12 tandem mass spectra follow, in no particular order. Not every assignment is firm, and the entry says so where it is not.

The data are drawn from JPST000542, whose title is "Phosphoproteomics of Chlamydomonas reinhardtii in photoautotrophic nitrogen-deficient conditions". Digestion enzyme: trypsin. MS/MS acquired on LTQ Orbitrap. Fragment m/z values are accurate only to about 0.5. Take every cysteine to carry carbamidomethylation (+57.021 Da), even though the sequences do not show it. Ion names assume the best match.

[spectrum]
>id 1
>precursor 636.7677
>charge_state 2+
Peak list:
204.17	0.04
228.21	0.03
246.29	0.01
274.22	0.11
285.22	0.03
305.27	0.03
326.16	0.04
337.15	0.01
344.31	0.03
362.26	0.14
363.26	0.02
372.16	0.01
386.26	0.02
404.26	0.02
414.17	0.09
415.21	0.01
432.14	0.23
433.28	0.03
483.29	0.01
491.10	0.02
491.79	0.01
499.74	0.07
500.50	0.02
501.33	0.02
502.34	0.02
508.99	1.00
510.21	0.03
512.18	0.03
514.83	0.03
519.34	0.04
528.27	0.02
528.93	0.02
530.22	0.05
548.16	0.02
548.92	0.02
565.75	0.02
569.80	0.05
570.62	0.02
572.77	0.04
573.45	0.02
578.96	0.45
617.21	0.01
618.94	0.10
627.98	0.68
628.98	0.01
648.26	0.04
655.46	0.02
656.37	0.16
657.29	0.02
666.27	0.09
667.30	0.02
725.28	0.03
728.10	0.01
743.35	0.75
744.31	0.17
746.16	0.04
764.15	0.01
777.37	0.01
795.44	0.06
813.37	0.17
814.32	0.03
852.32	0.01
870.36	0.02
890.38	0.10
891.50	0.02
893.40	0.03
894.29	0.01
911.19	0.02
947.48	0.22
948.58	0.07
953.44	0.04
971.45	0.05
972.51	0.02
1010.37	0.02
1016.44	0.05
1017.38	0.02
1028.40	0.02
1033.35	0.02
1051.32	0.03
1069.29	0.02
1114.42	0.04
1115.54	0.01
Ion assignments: 508.99 = y10-H3PO4²⁺, 743.35 = y7, 627.98 = precursor-H2O²⁺, 432.14 = b5-H3PO4, 947.48 = y9, 744.31 = y7+i, 813.37 = b8-H3PO4, 656.37 = y6, 362.26 = y4, 890.38 = y8, 666.27 = b7-H3PO4, 948.58 = y9+i, 1016.44 = y10-H3PO4, 530.22 = b5, 971.45 = b10-H3PO4, 326.16 = b3, 519.34 = b6-H3PO4, 1114.42 = y10, 204.17 = y2, 1051.32 = b10-H2O, 228.21 = b3-H3PO4, 814.32 = b8-H3PO4+i, 305.27 = y3, 344.31 = y4-H2O, 433.28 = b5-H3PO4+i, 285.22 = b4-H3PO4, 893.40 = b8-H2O, 512.18 = b5-H2O, 1017.38 = y10-H3PO4+i, 657.29 = y6+i, 502.34 = a5, 891.50 = y8+i, 1069.29 = b10, 870.36 = b9-H3PO4, 1028.40 = b11-H3PO4, 972.51 = b10-H3PO4+i, 667.30 = b7-H3PO4+i, 363.26 = y4+i, 1115.54 = y10+i, 894.29 = b8-H2O+i
Call: TGS[Phospho]GFSFFGTGK (confidence 65%); T[Phospho]GSGFSFFGTGK (confidence 30%)
These differ only in where the modification sits.

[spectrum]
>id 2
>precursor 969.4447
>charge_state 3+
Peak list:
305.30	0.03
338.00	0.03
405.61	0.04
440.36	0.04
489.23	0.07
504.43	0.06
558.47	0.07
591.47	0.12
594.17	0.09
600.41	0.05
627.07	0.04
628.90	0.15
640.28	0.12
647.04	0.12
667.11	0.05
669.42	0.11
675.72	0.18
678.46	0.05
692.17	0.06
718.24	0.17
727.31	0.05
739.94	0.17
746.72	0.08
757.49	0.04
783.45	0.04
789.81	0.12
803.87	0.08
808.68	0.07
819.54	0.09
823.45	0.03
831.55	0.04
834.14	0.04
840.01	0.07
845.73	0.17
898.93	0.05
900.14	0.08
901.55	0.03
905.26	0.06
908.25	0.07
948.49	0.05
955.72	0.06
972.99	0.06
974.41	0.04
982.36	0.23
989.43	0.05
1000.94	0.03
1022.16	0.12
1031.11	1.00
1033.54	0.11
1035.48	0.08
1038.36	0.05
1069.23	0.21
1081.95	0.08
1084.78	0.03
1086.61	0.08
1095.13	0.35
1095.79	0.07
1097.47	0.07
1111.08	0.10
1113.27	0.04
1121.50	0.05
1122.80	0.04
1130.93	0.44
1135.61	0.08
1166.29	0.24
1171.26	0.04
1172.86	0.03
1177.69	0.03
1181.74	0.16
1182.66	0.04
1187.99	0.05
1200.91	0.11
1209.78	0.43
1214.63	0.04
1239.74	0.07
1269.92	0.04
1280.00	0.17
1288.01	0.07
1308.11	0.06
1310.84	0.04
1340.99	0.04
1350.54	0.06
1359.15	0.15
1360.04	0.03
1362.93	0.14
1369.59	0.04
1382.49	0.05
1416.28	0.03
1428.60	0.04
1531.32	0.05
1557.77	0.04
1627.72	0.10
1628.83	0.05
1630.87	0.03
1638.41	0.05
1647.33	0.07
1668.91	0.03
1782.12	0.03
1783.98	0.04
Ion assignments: 1031.11 = y20²⁺, 1130.93 = y22²⁺, 1209.78 = y24²⁺, 1095.13 = y21²⁺, 1166.29 = y23²⁺, 982.36 = y19²⁺ or b20-H3PO4²⁺, 675.72 = y13²⁺, 739.94 = y14²⁺, 718.24 = b7, 1181.74 = b23²⁺ or y12-H3PO4, 1359.15 = y27²⁺, 591.47 = y12-H3PO4²⁺, 789.81 = y15²⁺, 647.04 = b6, 640.28 = y12²⁺, 1200.91 = y24-H2O²⁺ or y24-NH3²⁺, 1627.72 = b16, 819.54 = y17-H3PO4²⁺, 1081.95 = y22-H3PO4²⁺, 489.23 = b4, 1350.54 = y13, 1628.83 = b16+i, 1428.60 = b14
Call: [Acetyl]-M[Oxidation]DALSAAQPDLTGVQAPGS[Phospho]LGDQEGLAR (confidence 99%)
Modifications: acetylation on the N-terminus, oxidation on M1 and phosphorylation on S19; Intensity explained: 50%; Backbone bonds with an ion: 10 of 27

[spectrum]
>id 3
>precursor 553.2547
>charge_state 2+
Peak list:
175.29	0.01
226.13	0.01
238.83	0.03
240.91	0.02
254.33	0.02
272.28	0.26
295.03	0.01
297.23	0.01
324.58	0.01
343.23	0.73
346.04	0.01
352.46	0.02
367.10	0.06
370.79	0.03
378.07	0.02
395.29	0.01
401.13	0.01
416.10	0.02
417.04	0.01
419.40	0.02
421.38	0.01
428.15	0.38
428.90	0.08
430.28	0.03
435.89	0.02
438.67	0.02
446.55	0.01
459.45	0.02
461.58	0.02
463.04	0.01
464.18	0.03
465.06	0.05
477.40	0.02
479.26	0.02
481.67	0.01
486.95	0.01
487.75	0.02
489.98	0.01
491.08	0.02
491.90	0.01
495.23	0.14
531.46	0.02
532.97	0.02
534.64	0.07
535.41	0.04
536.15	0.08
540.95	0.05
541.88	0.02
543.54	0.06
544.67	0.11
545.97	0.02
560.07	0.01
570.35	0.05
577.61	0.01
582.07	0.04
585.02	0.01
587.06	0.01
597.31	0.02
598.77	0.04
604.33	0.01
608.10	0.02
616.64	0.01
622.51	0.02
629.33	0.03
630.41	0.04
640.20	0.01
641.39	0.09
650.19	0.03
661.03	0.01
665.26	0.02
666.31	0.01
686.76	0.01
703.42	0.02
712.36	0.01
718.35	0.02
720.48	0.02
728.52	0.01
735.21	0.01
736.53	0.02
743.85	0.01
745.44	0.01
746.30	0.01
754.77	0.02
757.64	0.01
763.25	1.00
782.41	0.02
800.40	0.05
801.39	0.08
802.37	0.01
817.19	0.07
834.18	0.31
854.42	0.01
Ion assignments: 763.25 = b7, 343.23 = y3, 834.18 = b8, 272.28 = y2, 641.39 = y6, 536.15 = b5, 367.10 = b4-H3PO4, 465.06 = b4, 570.35 = y5, 650.19 = b6, 370.79 = y7²⁺, 665.26 = b7-H3PO4
Call: [Gln->pyro-Glu]-QSS[Phospho]VANLAPR (confidence 50%); [Gln->pyro-Glu]-QS[Phospho]SVANLAPR (confidence 45%)
These differ only in where the modification sits.

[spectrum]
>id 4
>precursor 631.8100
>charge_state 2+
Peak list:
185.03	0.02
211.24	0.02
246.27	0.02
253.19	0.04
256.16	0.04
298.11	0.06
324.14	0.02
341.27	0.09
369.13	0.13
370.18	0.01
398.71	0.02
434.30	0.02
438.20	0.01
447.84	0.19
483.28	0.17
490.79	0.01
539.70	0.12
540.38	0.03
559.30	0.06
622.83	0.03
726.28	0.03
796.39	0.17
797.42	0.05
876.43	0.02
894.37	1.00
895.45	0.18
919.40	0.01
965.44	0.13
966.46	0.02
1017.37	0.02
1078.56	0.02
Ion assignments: 894.37 = y8, 447.84 = y8²⁺, 895.45 = y8+i, 796.39 = y8-H3PO4, 483.28 = y9²⁺, 965.44 = y9, 369.13 = b4, 539.70 = y10²⁺, 341.27 = a4, 559.30 = y5, 298.11 = b3, 726.28 = y6, 622.83 = precursor-H2O²⁺, 966.46 = y9+i, 370.18 = b4+i, 919.40 = b10-H3PO4
Call: LALAPAS[Phospho]PSEAR (confidence 98%)
Modifications: phosphorylation on S7; Intensity explained: 88%; Backbone bonds with an ion: 5 of 11

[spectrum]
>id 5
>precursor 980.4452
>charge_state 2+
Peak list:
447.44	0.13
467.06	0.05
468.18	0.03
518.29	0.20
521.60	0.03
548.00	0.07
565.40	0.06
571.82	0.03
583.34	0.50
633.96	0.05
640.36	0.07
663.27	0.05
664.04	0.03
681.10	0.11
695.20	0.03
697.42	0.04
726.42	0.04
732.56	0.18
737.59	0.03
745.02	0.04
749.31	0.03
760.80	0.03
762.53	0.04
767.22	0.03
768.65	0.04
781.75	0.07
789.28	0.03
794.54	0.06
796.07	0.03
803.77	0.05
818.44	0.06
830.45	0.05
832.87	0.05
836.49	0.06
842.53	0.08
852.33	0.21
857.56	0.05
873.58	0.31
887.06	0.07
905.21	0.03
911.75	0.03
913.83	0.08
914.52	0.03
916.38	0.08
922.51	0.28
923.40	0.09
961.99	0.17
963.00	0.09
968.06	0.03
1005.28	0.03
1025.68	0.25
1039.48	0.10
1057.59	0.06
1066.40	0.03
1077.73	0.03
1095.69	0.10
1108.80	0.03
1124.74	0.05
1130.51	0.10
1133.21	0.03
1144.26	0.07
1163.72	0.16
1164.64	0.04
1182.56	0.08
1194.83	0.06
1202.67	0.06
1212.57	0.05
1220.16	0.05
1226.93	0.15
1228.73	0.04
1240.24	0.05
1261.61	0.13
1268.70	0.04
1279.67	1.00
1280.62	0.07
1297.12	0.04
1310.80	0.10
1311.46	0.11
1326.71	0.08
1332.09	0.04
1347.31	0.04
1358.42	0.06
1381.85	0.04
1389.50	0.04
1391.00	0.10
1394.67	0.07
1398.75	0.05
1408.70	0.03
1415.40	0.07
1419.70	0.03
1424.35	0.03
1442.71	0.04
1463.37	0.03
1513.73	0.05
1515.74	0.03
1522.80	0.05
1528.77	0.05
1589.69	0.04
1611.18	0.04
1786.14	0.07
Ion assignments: 1279.67 = y13, 583.34 = b6-H3PO4, 518.29 = y6, 732.56 = y8, 447.44 = y5, 1261.61 = y13-H2O, 1311.46 = b12-H2O, 681.10 = b6, 1130.51 = b11-H3PO4, 1095.69 = y11, 1310.80 = y14-H3PO4, 1182.56 = y12, 1280.62 = y13+i, 663.27 = b6-H2O, 1513.73 = b14, 1442.71 = b13, 1228.73 = b11, 1408.70 = y14
Call: AS[Phospho]LVTEPSS[Phospho]PVTLASGGAR (confidence 60%); ASLVT[Phospho]EPSS[Phospho]PVTLASGGAR (confidence 30%)
These differ only in where the modification sits.

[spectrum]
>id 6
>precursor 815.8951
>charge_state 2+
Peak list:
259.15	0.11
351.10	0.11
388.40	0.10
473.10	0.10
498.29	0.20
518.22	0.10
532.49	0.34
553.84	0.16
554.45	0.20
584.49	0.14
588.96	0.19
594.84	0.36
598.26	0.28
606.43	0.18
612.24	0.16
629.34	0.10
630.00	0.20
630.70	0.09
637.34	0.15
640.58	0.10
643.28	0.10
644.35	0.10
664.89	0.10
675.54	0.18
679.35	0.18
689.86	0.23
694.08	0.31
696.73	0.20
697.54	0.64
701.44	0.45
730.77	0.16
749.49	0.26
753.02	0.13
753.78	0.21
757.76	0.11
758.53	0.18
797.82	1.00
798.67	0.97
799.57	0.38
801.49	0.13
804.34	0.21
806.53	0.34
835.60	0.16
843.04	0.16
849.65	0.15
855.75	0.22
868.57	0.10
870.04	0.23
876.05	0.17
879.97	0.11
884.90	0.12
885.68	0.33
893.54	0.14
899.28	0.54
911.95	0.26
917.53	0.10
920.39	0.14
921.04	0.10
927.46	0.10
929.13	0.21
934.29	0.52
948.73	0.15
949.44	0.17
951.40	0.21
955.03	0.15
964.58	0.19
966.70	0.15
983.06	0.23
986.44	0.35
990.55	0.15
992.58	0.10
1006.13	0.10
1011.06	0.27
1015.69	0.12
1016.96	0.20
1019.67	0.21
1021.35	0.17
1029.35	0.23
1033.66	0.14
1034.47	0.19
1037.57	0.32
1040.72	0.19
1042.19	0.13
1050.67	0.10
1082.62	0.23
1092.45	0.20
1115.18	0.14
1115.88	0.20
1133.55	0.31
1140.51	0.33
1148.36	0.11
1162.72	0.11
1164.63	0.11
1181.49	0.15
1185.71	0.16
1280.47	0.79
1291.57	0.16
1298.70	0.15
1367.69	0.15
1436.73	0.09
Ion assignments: 1280.47 = b11, 697.54 = b6, 899.28 = b8, 934.29 = y9, 986.44 = b9, 806.53 = precursor-H2O²⁺, 1133.55 = b10, 598.26 = b5, 498.29 = y5, 679.35 = b6-H2O, 1291.57 = y12, 1367.69 = b12, 351.10 = y4
Call: ILLEEVDSSFFSSSA (confidence 99%)
Modifications: none; Intensity explained: 21%; Backbone bonds with an ion: 8 of 14

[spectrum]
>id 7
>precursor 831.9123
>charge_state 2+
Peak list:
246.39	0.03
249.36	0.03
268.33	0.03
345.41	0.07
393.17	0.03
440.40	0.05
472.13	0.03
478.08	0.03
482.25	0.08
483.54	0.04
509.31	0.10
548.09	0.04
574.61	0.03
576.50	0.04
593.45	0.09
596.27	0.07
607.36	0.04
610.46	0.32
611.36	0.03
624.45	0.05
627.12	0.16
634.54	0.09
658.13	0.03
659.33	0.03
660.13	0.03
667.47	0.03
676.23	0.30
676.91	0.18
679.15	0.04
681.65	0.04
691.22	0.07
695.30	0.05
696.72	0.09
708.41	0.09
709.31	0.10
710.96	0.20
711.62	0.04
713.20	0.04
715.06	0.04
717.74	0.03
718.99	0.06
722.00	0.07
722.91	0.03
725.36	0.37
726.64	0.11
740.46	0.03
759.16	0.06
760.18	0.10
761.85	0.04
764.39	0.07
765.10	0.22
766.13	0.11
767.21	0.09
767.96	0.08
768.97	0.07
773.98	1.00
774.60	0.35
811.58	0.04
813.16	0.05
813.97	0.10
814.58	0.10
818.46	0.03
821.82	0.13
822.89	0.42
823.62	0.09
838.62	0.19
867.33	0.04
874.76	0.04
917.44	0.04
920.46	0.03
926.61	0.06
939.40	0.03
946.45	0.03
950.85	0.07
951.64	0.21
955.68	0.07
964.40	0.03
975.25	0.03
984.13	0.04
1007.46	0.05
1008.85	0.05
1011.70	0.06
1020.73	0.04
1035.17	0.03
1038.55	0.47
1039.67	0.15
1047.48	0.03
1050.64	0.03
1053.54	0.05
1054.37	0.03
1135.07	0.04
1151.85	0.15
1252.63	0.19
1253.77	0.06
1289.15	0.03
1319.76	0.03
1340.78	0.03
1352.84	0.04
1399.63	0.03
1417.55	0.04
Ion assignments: 1038.55 = y9, 822.89 = precursor-H2O²⁺, 725.36 = y6, 610.46 = y5, 676.23 = y12²⁺, 951.64 = y8, 710.96 = y13-H3PO4²⁺, 838.62 = y7, 1252.63 = y11, 627.12 = y11²⁺, 1151.85 = y10, 1039.67 = y9+i, 760.18 = y13²⁺, 593.45 = y5-NH3, 708.41 = y6-NH3, 482.25 = y4, 955.68 = b10-H3PO4, 345.41 = y3, 1253.77 = y11+i, 1053.54 = b10, 607.36 = b6-H2O, 1020.73 = y9-H2O, 1319.76 = b13-H3PO4, 611.36 = y5+i, 1054.37 = b10+i, 246.39 = y2, 393.17 = b4-H2O, 920.46 = b9-H2O
Call: GSS[Phospho]VTLSIIDQHVAR (confidence 90%); GS[Phospho]SVTLSIIDQHVAR (confidence 5%)
These differ only in where the modification sits.
Modifications: phosphorylation on S3; Intensity explained: 44%; Backbone bonds with an ion: 12 of 14

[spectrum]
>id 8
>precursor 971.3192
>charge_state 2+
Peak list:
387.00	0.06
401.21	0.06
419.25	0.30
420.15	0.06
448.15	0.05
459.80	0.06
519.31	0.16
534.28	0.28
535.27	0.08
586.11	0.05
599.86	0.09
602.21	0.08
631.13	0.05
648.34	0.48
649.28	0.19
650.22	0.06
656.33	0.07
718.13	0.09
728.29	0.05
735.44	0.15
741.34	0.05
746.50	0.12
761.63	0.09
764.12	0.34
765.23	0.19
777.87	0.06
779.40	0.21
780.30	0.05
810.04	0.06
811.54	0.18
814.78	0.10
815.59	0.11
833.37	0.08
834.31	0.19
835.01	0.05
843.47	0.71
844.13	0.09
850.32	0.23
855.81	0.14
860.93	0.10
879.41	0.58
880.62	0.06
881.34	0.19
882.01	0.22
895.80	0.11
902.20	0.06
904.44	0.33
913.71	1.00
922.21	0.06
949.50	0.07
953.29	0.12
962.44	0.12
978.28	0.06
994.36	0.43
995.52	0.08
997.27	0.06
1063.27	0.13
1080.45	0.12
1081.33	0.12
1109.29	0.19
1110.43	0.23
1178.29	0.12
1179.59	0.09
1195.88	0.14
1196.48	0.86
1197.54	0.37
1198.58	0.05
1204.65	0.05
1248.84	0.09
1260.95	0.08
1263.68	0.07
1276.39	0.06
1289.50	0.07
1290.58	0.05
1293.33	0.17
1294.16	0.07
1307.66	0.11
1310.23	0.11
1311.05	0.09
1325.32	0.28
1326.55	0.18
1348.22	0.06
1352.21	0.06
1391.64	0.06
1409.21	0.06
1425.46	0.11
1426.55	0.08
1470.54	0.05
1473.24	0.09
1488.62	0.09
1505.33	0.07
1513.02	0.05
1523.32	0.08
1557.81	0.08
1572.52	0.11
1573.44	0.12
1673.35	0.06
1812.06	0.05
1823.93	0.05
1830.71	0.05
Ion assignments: 1196.48 = y10, 843.47 = y15-H3PO4²⁺, 879.41 = y7, 648.34 = b7-H3PO4, 994.36 = y8, 1197.54 = y10+i, 764.12 = y6, 419.25 = y3, 534.28 = y4, 1325.32 = y11, 850.32 = b9-H3PO4, 779.40 = y13-H3PO4²⁺, 1109.29 = y9, 765.23 = y6+i, 1293.33 = b12, 519.31 = b6-H3PO4, 735.44 = b8-H3PO4, 1063.27 = b10, 1080.45 = b11-H3PO4, 1178.29 = b11, 962.44 = precursor-H2O²⁺, 1573.44 = b15-H3PO4+i, 1425.46 = b14-H3PO4, 1572.52 = b15-H3PO4, 814.78 = y14-H3PO4²⁺, 1488.62 = y12, 718.13 = a7, 833.37 = b8, 535.27 = y4+i, 995.52 = y8+i, 1426.55 = b14-H3PO4+i, 1523.32 = b14, 1294.16 = b12+i, 1505.33 = b14-H2O, 420.15 = y3+i, 401.21 = y3-H2O, 1470.54 = y12-H2O, 631.13 = y5-H2O, 728.29 = b7-H2O
Call: SAGAS[Phospho]YESDDDDDDM[Oxidation]PR (confidence 95%)
Modifications: phosphorylation on S5 and oxidation on M15; Intensity explained: 54%; Backbone bonds with an ion: 10 of 16

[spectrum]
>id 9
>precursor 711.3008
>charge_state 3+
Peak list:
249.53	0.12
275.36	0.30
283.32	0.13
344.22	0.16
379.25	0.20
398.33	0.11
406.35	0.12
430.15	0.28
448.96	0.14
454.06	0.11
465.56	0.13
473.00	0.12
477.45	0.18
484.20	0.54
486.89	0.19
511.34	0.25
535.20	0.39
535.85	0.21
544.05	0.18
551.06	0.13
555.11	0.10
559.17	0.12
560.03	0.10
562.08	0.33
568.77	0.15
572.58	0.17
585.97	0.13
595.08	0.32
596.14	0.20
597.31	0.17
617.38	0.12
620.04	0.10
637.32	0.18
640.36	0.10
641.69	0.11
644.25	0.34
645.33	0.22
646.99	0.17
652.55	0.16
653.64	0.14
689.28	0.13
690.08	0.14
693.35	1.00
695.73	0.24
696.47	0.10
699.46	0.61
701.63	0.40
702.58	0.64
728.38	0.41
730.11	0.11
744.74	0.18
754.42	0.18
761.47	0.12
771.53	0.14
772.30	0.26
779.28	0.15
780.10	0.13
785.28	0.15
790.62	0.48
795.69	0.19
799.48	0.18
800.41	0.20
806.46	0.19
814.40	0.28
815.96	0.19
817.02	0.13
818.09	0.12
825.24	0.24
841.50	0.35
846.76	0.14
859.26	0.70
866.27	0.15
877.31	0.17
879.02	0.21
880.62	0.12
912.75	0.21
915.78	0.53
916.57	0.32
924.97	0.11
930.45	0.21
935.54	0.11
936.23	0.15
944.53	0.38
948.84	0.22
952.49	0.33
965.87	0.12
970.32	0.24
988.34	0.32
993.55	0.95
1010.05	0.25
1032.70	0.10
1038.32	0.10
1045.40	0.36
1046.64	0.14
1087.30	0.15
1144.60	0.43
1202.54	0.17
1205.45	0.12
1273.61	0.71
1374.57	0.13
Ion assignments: 993.55 = b19²⁺, 1273.61 = b12, 859.26 = y8, 702.58 = y13²⁺, 484.20 = b5, 1144.60 = b11, 728.38 = b7, 944.53 = b19-H3PO4²⁺, 1045.40 = b10, 644.25 = y6, 988.34 = y9, 275.36 = y3, 772.30 = y7, 825.24 = y15²⁺, 930.45 = b9, 637.32 = b12²⁺, 799.48 = b8, 1202.54 = y11, 1087.30 = y10, 761.47 = y8-H3PO4, 880.62 = b17-H3PO4²⁺ or y16-H2O²⁺, 924.97 = y17²⁺
Call: SPVAEPFAMDVESQS[Phospho]SDGAK (confidence 75%); SPVAEPFAMDVESQSS[Phospho]DGAK (confidence 20%)
These differ only in where the modification sits.

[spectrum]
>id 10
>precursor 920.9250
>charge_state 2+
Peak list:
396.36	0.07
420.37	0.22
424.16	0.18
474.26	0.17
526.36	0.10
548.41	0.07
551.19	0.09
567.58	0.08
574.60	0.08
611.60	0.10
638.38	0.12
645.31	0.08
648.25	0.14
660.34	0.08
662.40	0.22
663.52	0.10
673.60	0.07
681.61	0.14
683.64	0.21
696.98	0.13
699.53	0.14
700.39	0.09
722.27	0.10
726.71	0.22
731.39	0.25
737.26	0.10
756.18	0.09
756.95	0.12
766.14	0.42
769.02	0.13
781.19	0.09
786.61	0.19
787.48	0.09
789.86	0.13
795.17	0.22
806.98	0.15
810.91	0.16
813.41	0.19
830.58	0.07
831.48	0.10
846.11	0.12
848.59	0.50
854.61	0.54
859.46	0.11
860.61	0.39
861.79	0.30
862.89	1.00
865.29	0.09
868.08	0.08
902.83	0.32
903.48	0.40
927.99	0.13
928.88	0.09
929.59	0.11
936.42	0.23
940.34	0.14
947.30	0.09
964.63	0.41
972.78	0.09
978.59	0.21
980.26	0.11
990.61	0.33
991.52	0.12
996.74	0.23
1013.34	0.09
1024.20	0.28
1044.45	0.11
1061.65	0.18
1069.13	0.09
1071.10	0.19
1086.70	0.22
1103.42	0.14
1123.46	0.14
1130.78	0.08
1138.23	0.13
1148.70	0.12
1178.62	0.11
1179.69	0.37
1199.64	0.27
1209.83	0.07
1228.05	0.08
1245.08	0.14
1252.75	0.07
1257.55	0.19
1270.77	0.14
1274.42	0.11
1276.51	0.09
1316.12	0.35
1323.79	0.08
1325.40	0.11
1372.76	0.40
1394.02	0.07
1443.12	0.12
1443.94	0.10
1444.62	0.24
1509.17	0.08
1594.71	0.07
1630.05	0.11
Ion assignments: 766.14 = y16-H3PO4²⁺, 964.63 = b10, 1372.76 = y13, 1179.69 = b12, 990.61 = y9, 662.40 = y6, 420.37 = y4, 786.61 = y15²⁺, 1061.65 = y10, 1148.70 = y11, 991.52 = y9+i, 663.52 = y6+i, 526.36 = b6, 1323.79 = b14-H3PO4, 1130.78 = y11-H2O, 673.60 = y14-H3PO4²⁺, 548.41 = y5
Call: VLGQAGS[Phospho]SALSQNQSGEK (confidence 75%); VLGQAGSS[Phospho]ALSQNQSGEK (confidence 20%)
These differ only in where the modification sits.

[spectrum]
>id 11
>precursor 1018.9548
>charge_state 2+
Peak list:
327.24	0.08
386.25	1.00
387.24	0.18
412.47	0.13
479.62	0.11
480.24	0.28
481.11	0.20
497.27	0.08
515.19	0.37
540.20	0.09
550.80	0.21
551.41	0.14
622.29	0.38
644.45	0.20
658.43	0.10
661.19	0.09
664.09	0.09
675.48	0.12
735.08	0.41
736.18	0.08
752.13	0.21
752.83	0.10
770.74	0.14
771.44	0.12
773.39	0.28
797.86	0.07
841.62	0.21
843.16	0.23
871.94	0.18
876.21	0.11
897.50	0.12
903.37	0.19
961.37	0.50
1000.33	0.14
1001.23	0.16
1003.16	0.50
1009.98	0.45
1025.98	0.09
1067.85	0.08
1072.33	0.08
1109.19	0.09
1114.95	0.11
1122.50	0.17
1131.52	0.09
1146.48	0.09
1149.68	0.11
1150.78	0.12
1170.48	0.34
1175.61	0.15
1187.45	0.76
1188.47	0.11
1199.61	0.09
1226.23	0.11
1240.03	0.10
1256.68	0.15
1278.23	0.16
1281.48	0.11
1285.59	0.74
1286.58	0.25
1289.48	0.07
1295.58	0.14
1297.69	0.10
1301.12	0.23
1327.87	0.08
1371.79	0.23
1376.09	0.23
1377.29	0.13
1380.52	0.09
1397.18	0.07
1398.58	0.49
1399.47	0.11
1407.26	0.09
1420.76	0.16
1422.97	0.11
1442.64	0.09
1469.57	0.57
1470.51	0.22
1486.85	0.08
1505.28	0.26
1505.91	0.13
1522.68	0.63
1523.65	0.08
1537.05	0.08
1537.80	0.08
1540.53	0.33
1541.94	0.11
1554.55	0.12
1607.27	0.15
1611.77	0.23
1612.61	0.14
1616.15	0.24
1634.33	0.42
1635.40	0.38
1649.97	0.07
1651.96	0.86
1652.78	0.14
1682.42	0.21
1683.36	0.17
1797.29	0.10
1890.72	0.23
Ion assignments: 386.25 = y4, 1187.45 = y11-H3PO4, 1285.59 = y11, 1522.68 = b14, 1469.57 = y13, 1003.16 = y9, 1398.58 = y12, 1009.98 = precursor-H2O²⁺, 622.29 = b7-NH3, 515.19 = y5, 1170.48 = y10, 1540.53 = y14, 480.24 = b5-NH3, 773.39 = y7, 1286.58 = y11+i, 1890.72 = b18, 1611.77 = y15, 1470.51 = y13+i, 644.45 = y6, 387.24 = y4+i, 1295.58 = b13-H3PO4, 1612.61 = y15+i, 551.41 = b6-NH3, 1149.68 = b11, 1399.47 = y12+i, 1188.47 = y11-H3PO4+i, 1131.52 = b11-H2O, 1380.52 = y12-H2O, 1442.64 = y14-H3PO4, 1523.65 = b14+i, 327.24 = a3, 1072.33 = y10-H3PO4, 497.27 = b5
Call: QLLAAAALDS[Phospho]DDEEEPAAK (confidence 99%)
Modifications: phosphorylation on S10; Intensity explained: 47%; Backbone bonds with an ion: 13 of 18

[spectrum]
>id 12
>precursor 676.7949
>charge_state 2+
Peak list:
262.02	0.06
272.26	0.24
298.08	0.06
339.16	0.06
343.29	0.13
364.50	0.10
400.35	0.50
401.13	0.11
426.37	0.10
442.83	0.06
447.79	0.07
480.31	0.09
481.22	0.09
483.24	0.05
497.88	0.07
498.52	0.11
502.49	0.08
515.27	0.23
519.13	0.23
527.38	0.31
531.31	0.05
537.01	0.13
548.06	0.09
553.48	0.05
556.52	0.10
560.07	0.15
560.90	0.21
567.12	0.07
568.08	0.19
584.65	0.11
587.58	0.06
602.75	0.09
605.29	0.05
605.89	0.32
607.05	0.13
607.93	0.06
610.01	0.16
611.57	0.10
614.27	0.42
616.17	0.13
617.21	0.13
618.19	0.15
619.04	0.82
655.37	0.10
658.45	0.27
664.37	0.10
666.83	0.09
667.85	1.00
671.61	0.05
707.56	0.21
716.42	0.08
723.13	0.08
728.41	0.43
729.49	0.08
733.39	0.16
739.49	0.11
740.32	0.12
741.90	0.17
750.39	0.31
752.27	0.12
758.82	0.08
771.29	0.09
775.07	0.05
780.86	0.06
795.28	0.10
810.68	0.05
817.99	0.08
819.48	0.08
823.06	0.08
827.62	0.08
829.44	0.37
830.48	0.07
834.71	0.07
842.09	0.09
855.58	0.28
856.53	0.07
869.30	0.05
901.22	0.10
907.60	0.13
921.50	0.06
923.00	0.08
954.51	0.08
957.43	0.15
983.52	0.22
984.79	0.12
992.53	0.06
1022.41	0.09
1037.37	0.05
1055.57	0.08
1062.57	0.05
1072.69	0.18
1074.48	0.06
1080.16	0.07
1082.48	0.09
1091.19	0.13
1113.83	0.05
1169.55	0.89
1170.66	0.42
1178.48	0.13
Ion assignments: 667.85 = precursor-H2O²⁺, 400.35 = y4, 728.41 = y8, 614.27 = y6, 829.44 = y9, 527.38 = b6-H3PO4, 272.26 = y2, 515.27 = y5, 983.52 = b12-H3PO4, 1072.69 = y12, 957.43 = y11, 1178.48 = b13, 537.01 = y12²⁺, 343.29 = y3, 740.32 = b9-H3PO4, 739.49 = b8, 426.37 = b5-H3PO4, 729.49 = y8+i, 830.48 = y9+i, 992.53 = b11-H2O, 298.08 = b3-H3PO4
Call: IS[Phospho]DGATGGVDGAPR (confidence 99%)
Modifications: phosphorylation on S2; Intensity explained: 33%; Backbone bonds with an ion: 10 of 13